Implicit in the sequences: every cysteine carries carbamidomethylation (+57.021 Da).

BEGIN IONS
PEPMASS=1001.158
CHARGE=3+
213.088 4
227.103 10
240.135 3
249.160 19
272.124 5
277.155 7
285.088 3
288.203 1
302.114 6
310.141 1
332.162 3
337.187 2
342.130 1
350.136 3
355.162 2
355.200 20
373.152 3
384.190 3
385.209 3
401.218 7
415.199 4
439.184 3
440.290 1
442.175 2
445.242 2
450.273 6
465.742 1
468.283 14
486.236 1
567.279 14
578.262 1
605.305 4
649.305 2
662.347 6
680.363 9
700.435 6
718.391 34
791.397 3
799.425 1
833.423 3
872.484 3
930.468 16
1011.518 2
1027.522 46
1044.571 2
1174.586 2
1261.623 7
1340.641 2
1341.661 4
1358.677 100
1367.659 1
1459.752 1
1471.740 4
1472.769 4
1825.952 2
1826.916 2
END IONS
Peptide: YLWDASVEPDPEKIPSFPPDLGFPER [0.99]
Mods: none | Formula: C141H201N31O42 | Explained intensity: 85% | Backbone bonds with an ion: 13 of 25 | Protein match: NADH dehydrogenase [ubiquinone] 1 beta subcomplex subunit 7 (Ndufb7, Q9CR61) | Protein positions: 9-34 | Species: Mus musculus | Neutral mass: 3000.452 Da
Fragment assignments: y12 = 1358.677; y9 = 1027.522; y6 = 718.391; internal-PEK = 355.200; a2 = 249.160; y8 = 930.468; internal-PEKI = 468.283; internal-PDPEK = 567.279; internal-EP = 227.103; internal-PDPEKI = 680.363; y11 = 1261.623; b2 = 277.155; y3 = 401.218; internal-WD = 302.114; y5 = 605.305; internal-LWD = 415.199; y12-NH3 = 1341.661; internal-PD = 213.088; internal-EPDP = 439.184; y7 = 833.423; y3-NH3 = 384.190; internal-WDA = 373.152; internal-PSF = 332.162; y10 = 1174.586; internal-IPSF = 445.242; internal-PEK-H2O = 337.187; y16 = 1825.952; b5 = 649.305; internal-EPD = 342.130; internal-PDP = 310.141; internal-LWDA = 486.236; y8^2 = 465.742; b4 = 578.262

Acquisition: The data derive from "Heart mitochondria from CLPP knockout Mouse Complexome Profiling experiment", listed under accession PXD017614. Organism(s): Mus musculus. The sample: material: heart mitochondria; extract: digitonin, BN-PAGE gel slices. The protease used was trypsin. Recorded on Q Exactive. Fragments with a clear isotope pattern were recalculated as singly charged ions.